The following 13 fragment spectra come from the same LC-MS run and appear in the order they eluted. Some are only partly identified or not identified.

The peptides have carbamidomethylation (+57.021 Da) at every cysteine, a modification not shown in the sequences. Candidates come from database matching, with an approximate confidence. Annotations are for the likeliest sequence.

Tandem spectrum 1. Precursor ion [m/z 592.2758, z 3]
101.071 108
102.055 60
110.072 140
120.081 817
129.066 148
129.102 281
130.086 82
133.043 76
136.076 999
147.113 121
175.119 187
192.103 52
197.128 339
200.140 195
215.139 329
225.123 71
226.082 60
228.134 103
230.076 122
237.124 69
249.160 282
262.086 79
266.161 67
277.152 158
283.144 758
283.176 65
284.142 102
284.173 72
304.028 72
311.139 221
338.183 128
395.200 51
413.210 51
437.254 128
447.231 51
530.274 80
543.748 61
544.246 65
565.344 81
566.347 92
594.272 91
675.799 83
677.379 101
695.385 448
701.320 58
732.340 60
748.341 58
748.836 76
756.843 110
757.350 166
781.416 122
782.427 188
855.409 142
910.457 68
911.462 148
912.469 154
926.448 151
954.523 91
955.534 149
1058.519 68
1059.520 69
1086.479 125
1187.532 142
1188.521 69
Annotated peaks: 102.055 = Imm-E | 110.072 = Imm-H | 120.081 = Imm-F | 129.102 = y1-18 | 130.086 = y1-17 | 133.043 = Imm-C(cam) | 136.076 = Imm-Y | 147.113 = y1 | 249.160 = int YL-28 | 262.086 = int TC | 266.161 = y2-18 | 277.152 = int YL | 283.144 = a2 | 283.176 = int PGK | 284.173 = y2 | 311.139 = b2 | 395.200 = y3-18 | 413.210 = y3 | 543.748 = y9^2 | 544.246 = y9^2 13C | 594.272 = y10^2 | 675.799 = y11^2 | 677.379 = y6-18 | 695.385 = y6 | 732.340 = y12^2 | 855.409 = y7 | 926.448 = y8 | 1086.479 = y9 | 1187.532 = y10
Hits:
#1 FYLYTCACPGKEHK picked at isotope +1 99%
Calculated mass: 1772.8014 Da | Share of listed intensity explained: 59%

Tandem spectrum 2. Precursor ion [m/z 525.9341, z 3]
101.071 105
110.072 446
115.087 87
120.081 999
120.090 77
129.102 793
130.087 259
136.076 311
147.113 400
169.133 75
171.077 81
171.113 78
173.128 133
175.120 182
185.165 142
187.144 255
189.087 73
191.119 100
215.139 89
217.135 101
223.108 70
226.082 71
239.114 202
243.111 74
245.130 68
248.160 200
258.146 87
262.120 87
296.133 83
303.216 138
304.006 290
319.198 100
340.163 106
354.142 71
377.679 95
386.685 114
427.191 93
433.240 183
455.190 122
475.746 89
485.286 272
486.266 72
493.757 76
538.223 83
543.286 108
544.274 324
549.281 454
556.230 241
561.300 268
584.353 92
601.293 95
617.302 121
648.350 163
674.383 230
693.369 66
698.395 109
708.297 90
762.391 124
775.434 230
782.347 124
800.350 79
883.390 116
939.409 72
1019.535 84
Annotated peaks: 101.071 = Imm-Q | 110.072 = Imm-H | 120.081 = Imm-F | 129.102 = y1-18 | 130.087 = y1-17 | 147.113 = y1 | 187.144 = int TL-28 | 189.087 = a2 | 215.139 = int TL | 217.135 = int PF-28 | 239.114 = int TH | 243.111 = int QN | 245.130 = int PF | 248.160 = y2 | 319.198 = y3 | 340.163 = int THT | 354.142 = int DTH | 427.191 = a4 | 433.240 = y4 | 455.190 = b4 | 538.223 = b5-18 | 543.286 = y5-18 | 544.274 = y5-17 | 556.230 = b5 | 561.300 = y5 | 674.383 = y6 | 775.434 = y7 | 782.347 = b7-18 | 800.350 = b7 | 883.390 = b8-18 | 1019.535 = y9
Hits:
#1 TDTHTPFTLQNATK picked at isotope +1 99%
Calculated mass: 1573.7736 Da | Share of listed intensity explained: 61%

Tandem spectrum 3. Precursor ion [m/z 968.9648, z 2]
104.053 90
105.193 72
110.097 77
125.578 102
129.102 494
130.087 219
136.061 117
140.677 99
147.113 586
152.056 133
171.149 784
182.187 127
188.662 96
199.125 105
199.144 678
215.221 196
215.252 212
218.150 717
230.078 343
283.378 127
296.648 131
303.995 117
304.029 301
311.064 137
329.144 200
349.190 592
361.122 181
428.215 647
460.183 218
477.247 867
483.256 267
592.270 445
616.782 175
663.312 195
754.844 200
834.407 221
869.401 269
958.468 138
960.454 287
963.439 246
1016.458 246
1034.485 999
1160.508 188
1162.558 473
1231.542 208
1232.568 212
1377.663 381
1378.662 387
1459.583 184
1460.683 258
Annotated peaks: 104.053 = Imm-M | 129.102 = y1-18 | 130.087 = y1-17 | 147.113 = y1 | 171.149 = a2 | 199.144 = b2 | 218.150 = y2 | 230.078 = int ND | 329.144 = int VND | 349.190 = y3 | 428.215 = b4 | 460.183 = int VNDM | 477.247 = y5 | 592.270 = y6 | 754.844 = y14^2 | 834.407 = y8 | 869.401 = y16^2 | 963.439 = y9 | 1016.458 = y10-18 | 1034.485 = y10 | 1162.558 = y11 | 1231.542 = b11 | 1377.663 = y13 | 1378.662 = y13 13C
Hits:
#1 VVNDMSQKAEELDGAMAK picked at isotope +1 99%
Calculated mass: 1934.9078 Da | Share of listed intensity explained: 71% | Protein match: Methyl-accepting chemotaxis protein signaling domain protein (HCBAA847_1831, A0AAI8MP18) | Taxon: Helicobacter cinaedi

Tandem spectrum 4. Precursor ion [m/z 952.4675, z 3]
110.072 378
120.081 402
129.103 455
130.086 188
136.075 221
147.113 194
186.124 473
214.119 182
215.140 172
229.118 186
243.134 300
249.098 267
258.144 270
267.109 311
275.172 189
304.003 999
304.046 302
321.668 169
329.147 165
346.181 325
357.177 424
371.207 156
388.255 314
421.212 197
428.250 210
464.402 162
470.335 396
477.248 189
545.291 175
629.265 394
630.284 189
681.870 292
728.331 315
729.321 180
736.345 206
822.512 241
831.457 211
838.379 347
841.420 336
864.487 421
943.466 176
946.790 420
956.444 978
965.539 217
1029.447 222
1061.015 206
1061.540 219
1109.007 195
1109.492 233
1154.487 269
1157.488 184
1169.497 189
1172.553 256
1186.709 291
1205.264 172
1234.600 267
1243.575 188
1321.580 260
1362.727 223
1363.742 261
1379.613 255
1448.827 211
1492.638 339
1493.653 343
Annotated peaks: 110.072 = Imm-H | 120.081 = Imm-F | 129.103 = y1-18 | 130.086 = y1-17 | 147.113 = y1 | 258.144 = y2-17 | 275.172 = y2 | 388.255 = y3 | 421.212 = b7^2 | 477.248 = int PEHI | 629.265 = b5 | 681.870 = y12^2 | 728.331 = b6 | 841.420 = b7 | 864.487 = y7 | 956.444 = b8 | 965.539 = y8 | 1109.007 = b20^2 | 1321.580 = b11 | 1362.727 = y12 | 1492.638 = b13 | 1493.653 = b13 13C
Hits:
#1 RNNEDVIDFSMGNPDGKTPEHIIQK picked at isotope +1 98%
Calculated mass: 2853.3716 Da | Share of listed intensity explained: 39% | Protein match: Aspartate aminotransferase (HCBAA847_0967, A0AAI8QGX5) | Taxon: Helicobacter cinaedi

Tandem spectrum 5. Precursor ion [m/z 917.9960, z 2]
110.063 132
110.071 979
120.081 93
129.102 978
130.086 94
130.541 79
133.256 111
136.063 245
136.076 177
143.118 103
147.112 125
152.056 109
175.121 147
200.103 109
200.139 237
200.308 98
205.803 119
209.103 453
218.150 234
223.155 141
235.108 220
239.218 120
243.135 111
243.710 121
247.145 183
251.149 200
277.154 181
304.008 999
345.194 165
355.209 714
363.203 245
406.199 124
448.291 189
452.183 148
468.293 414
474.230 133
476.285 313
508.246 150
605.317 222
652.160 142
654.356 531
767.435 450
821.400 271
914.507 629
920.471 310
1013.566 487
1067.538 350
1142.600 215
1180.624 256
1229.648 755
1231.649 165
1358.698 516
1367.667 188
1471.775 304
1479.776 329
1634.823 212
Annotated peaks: 110.071 = Imm-H | 120.081 = Imm-F | 129.102 = y1-18 | 130.086 = y1-17 | 136.076 = Imm-Y | 147.112 = y1 | 200.139 = b2 | 209.103 = int HA | 218.150 = y2 | 223.155 = int LH-28 | 235.108 = int AY | 243.135 = int LE | 247.145 = int VF | 251.149 = int LH | 277.154 = int YL | 345.194 = b3-18 | 355.209 = y3 | 363.203 = b3 | 406.199 = int YLE | 448.291 = a4 | 468.293 = y4 | 476.285 = b4 | 654.356 = y6 | 767.435 = y7 | 821.400 = b7 | 914.507 = y8 | 920.471 = b8 | 1013.566 = y9 | 1067.538 = b9 | 1180.624 = b10 | 1229.648 = y11 | 1358.698 = y12 | 1471.775 = y13 | 1479.776 = b13 | 1634.823 = y14
Hits:
#1 KAYLESEVFIGELHAK picked at isotope +1 99%
Calculated mass: 1832.9672 Da | Share of listed intensity explained: 76% | Protein match: Uncharacterized protein (HCBAA847_2230, A0AAI8MPS8) | Taxon: Helicobacter cinaedi

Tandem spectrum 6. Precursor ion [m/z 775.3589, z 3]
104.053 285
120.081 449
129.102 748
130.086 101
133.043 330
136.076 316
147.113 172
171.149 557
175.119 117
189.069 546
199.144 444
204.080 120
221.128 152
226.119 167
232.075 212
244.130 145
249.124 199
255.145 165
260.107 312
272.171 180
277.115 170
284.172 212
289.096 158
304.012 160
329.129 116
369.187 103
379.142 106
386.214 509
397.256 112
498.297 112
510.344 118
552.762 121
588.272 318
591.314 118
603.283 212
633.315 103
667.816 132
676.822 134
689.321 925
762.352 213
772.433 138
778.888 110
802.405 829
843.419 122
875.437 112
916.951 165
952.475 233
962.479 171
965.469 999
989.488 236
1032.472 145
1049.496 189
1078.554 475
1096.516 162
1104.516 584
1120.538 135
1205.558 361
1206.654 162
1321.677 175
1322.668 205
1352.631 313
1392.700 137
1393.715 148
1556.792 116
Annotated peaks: 104.053 = Imm-M | 120.081 = Imm-F | 133.043 = Imm-C(cam) | 136.076 = Imm-Y | 175.119 = y1 | 189.069 = b2 | 204.080 = int AC-28 | 232.075 = int AC | 244.130 = int DK | 255.145 = y2-17 | 260.107 = b3 | 272.171 = y2 | 289.096 = int GAC | 369.187 = y3-17 | 379.142 = int CAF | 386.214 = y3 | 588.272 = y5 | 689.321 = y6 | 802.405 = y7 | 965.469 = y8 | 1078.554 = y9 | 1206.654 = y10 | 1321.677 = y11 | 1392.700 = y12 | 1393.715 = y12 13C
Hits:
#1 MGACAFEYADKLYITSDNPR picked at isotope +2 99%
Calculated mass: 2321.0457 Da | Share of listed intensity explained: 50% | Protein match: UDP-N-acetylmuramoyl-L-alanyl-D-glutamate--2,6-diaminopimelate ligase (murE, A0ABN0BB76) | Taxon: Helicobacter cinaedi

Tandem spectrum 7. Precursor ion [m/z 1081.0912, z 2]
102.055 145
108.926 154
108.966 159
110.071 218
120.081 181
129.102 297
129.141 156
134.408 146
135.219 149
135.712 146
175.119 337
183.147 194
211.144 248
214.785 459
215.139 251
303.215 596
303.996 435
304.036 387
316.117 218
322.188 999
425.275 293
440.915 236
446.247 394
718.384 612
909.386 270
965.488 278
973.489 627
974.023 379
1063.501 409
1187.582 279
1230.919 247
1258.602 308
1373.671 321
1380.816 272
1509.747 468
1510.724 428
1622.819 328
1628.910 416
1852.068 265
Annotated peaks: 110.071 = Imm-H | 120.081 = Imm-F | 175.119 = y1 | 215.139 = b2 | 322.188 = y2 | 425.275 = b4 | 718.384 = y6 | 1187.582 = y10 | 1509.747 = y13 | 1622.819 = y14
Hits:
#1 ITPLLLHNAQGFHPALDFR picked at isotope +1 85%
#2 none of these 15%
Calculated mass: 2159.1640 Da | Share of listed intensity explained: 31% | Protein match: DUF4105 domain-containing protein (HCBAA847_0541, A0AAI8MLI7) | Taxon: Helicobacter cinaedi

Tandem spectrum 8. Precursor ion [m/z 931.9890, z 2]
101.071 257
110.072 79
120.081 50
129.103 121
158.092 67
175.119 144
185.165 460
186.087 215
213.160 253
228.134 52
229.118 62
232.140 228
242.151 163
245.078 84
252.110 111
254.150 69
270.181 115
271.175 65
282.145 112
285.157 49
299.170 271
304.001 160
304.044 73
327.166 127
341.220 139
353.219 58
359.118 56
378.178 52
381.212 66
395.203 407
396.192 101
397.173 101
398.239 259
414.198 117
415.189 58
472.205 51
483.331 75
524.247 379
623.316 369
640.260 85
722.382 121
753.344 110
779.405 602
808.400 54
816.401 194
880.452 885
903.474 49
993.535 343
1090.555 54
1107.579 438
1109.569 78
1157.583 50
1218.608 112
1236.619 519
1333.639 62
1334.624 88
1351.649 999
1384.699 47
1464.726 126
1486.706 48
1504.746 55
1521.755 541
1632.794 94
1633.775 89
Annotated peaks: 101.071 = Imm-Q | 158.092 = y1-17 | 175.119 = y1 | 185.165 = a2 | 186.087 = int QG | 213.160 = b2 | 228.134 = int NL | 229.118 = int ID | 232.140 = y2 | 242.151 = int LQ | 245.078 = int DE | 299.170 = int LQG | 341.220 = b3 | 359.118 = int DEN | 378.178 = y3-17 | 381.212 = b4-17 | 395.203 = y3 | 398.239 = b4 | 414.198 = int QGID | 472.205 = int IDEN | 524.247 = y4 | 623.316 = y5 | 722.382 = y6 | 779.405 = y7 | 816.401 = y15-18^2 | 880.452 = y8 | 993.535 = y9 | 1090.555 = y10-17 | 1107.579 = y10 | 1218.608 = y11-18 | 1236.619 = y11 | 1333.639 = y12-18 | 1334.624 = y12-17 | 1351.649 = y12 | 1464.726 = y13 | 1521.755 = y14 | 1632.794 = y15-17
Hits:
#1 VLQGIDENLTGVVEYGR picked at isotope +1 99%
Calculated mass: 1860.9581 Da | Share of listed intensity explained: 81% | Protein match: Membrane protein insertase YidC (yidC, A0AAI8MNE4) | Taxon: Helicobacter cinaedi

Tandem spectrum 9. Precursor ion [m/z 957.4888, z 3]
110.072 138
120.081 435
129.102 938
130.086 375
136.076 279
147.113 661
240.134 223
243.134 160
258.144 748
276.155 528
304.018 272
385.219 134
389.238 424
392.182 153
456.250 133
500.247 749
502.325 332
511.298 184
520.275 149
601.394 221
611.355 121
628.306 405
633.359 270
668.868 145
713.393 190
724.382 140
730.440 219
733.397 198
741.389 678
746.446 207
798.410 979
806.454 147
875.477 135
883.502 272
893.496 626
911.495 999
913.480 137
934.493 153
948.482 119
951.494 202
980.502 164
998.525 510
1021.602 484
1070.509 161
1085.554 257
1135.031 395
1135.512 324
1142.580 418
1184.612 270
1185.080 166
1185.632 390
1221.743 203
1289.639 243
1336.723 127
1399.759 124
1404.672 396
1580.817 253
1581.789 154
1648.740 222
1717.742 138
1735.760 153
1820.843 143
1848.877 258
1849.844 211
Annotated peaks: 120.081 = b2-17^2 | 129.102 = y1-18 | 130.086 = y1-17 | 136.076 = Imm-Y | 147.113 = y1 | 243.134 = int LE | 258.144 = y2-18 | 276.155 = y2 | 385.219 = b3 | 389.238 = y3 | 392.182 = int YEV | 456.250 = b8^2 | 500.247 = b4 | 502.325 = y4 | 511.298 = y8^2 | 520.275 = int KYEV | 601.394 = y5 | 611.355 = y10^2 | 628.306 = b5 | 668.868 = y11^2 | 713.393 = a6 | 724.382 = y12-18^2 | 730.440 = y6 | 733.397 = y12^2 | 741.389 = b6 | 798.410 = b7 | 875.477 = y7-18 | 883.502 = a8 | 893.496 = y7 | 911.495 = b8 | 980.502 = b9-18 | 998.525 = b9 | 1021.602 = y8 | 1070.509 = b19^2 | 1085.554 = b10 | 1135.031 = b20^2 | 1142.580 = b11 | 1289.639 = b12 | 1336.723 = y11 | 1404.672 = b13 | 1580.817 = y13 | 1648.740 = b15 | 1717.742 = b16-18 | 1735.760 = b16 | 1848.877 = b17
Hits:
#1 RVEDQLGLSSGFDEDSIKYEVLLEK picked at isotope +1 99%
Calculated mass: 2868.4393 Da | Share of listed intensity explained: 80% | Protein match: Flagellar M-ring protein (fliF, A0AAI8ML49) | Taxon: Helicobacter cinaedi

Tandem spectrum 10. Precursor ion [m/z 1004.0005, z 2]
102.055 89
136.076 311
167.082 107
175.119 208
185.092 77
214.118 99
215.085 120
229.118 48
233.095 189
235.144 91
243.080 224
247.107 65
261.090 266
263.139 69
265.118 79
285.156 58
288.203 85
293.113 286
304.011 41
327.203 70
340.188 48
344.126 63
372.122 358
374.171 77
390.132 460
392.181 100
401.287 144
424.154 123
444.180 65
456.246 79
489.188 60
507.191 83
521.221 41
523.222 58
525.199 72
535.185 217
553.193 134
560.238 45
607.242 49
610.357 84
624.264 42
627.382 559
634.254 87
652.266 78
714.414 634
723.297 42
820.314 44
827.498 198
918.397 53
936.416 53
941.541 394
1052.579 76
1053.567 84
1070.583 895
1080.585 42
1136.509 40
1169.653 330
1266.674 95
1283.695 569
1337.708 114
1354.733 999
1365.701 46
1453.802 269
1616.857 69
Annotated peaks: 102.055 = a1 | 136.076 = Imm-Y | 167.082 = int SP-18 | 175.119 = y1 | 185.092 = int SP | 214.118 = int NV | 229.118 = int VE | 233.095 = a2 | 235.144 = int YV-28 | 243.080 = b2-18 | 261.090 = b2 | 263.139 = int YV | 265.118 = int EY-28 | 285.156 = int VAN | 288.203 = y2 | 293.113 = int EY | 340.188 = int PEL | 372.122 = b3-18 | 374.171 = int EYV-18 | 390.132 = b3 | 392.181 = int EYV | 401.287 = y3 | 424.154 = int MEY | 456.246 = int VENL | 523.222 = int MEYV | 525.199 = a4 | 535.185 = b4-18 | 553.193 = b4 | 610.357 = y5-17 | 627.382 = y5 | 634.254 = b5-18 | 652.266 = b5 | 714.414 = y6 | 723.297 = b6 | 820.314 = b7-17 | 827.498 = y7 | 918.397 = b8-18 | 936.416 = b8 | 941.541 = y8 | 1052.579 = y9-18 | 1053.567 = y9-17 | 1070.583 = y9 | 1169.653 = y10 | 1266.674 = y11-17 | 1283.695 = y11 | 1337.708 = y12-17 | 1354.733 = y12 | 1453.802 = y13 | 1616.857 = y14
Hits:
#1 EMEYVANVENLSPELIR picked at isotope +1 99%
Calculated mass: 2004.9826 Da | Share of listed intensity explained: 92% | Protein match: Phosphomethylpyrimidine synthase (thiC, A0AAI8MNZ5) | Taxon: Helicobacter cinaedi

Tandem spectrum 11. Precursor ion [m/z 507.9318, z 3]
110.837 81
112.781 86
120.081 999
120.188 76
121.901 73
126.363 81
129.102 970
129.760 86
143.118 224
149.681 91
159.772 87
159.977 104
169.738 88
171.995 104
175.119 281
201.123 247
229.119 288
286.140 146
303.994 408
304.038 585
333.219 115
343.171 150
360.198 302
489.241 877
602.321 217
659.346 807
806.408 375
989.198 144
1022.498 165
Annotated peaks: 120.081 = Imm-F | 129.102 = a2 | 175.119 = y1 | 201.123 = int LS | 229.119 = int LD | 343.171 = y3-17 | 360.198 = y3 | 489.241 = y4 | 602.321 = y5 | 659.346 = y6 | 806.408 = y7 | 1022.498 = y9
Hits:
#1 GVLDLSEFGLENAR picked at isotope +2 99%
Calculated mass: 1518.7678 Da | Share of listed intensity explained: 69% | Protein match: YceI-like domain protein (HCBAA847_2166, A0AAI8MQV1) | Taxon: Helicobacter cinaedi

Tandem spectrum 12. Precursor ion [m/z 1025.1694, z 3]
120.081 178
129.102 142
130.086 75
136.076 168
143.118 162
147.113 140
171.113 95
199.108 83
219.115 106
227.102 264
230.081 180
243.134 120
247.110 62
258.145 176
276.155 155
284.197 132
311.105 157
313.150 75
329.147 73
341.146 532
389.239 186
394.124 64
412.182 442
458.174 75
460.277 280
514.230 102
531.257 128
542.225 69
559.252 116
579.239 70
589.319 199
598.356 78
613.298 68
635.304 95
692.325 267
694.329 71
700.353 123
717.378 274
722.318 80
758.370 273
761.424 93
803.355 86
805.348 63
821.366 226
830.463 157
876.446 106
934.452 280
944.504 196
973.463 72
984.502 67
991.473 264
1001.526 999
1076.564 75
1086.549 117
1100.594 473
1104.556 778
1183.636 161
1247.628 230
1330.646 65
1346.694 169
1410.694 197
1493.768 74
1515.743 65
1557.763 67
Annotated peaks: 120.081 = Imm-F | 129.102 = y1-18 | 130.086 = y1-17 | 136.076 = Imm-Y | 143.118 = a2 | 147.113 = y1 | 171.113 = b2 | 199.108 = int PE-28 | 219.115 = int M[Oxidation]V-28 | 227.102 = int PE | 243.134 = int LE | 247.110 = int M[Oxidation]V | 258.145 = y2-18 | 276.155 = y2 | 284.197 = b3 | 311.105 = int YM[Oxidation] | 329.147 = int QEA | 341.146 = int PEN | 389.239 = y3 | 394.124 = int YDD | 412.182 = int PENA | 458.174 = int FYM[Oxidation] | 460.277 = y4 | 559.252 = int PENAF | 589.319 = y5 | 598.356 = b6 | 700.353 = y6-17 | 717.378 = y6 | 722.318 = int PENAFY | 758.370 = b14^2 | 761.424 = b7 | 830.463 = y7 | 876.446 = b8 | 944.504 = y8 | 973.463 = b9-18 | 984.502 = y9-17 | 991.473 = b9 | 1001.526 = y9 | 1076.564 = a10 | 1086.549 = b10-18 | 1100.594 = y10 | 1104.556 = b10 | 1183.636 = y11-64 | 1247.628 = y11 | 1330.646 = b12 | 1346.694 = y12-64 | 1410.694 = y12 | 1493.768 = y13-64 | 1515.743 = b14 | 1557.763 = y13
Hits:
#1 GILEGKYDDIPENAFYM[Oxidation]VGNIQEALEK picked at isotope +1 99%
Calculated mass: 3071.4798 Da | Share of listed intensity explained: 84% | Protein match: ATP synthase subunit beta (atpD, A0AAI8QH18) | Taxon: Helicobacter cinaedi

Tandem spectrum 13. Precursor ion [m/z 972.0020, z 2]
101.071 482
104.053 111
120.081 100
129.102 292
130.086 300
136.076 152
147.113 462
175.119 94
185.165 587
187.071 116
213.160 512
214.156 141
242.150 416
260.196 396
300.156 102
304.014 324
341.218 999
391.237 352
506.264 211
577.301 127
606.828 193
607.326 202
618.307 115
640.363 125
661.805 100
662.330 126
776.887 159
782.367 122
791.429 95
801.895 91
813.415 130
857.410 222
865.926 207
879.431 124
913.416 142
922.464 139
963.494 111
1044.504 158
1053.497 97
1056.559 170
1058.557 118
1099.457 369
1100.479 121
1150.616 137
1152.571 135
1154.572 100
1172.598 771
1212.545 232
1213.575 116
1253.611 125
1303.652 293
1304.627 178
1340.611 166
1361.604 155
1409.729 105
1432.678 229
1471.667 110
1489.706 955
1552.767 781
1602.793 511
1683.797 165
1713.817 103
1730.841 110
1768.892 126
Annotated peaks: nothing assigned
Hits: unassigned

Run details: Source organism: Helicobacter cinaedi CCUG 18818 = ATCC BAA-847. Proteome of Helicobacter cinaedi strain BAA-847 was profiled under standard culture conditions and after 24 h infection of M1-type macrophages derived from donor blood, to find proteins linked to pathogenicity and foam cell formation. The sample: strain: ATCC BAA-847. For digestion, trypsin was used. The experiment used Q Exactive HF as its mass spectrometer.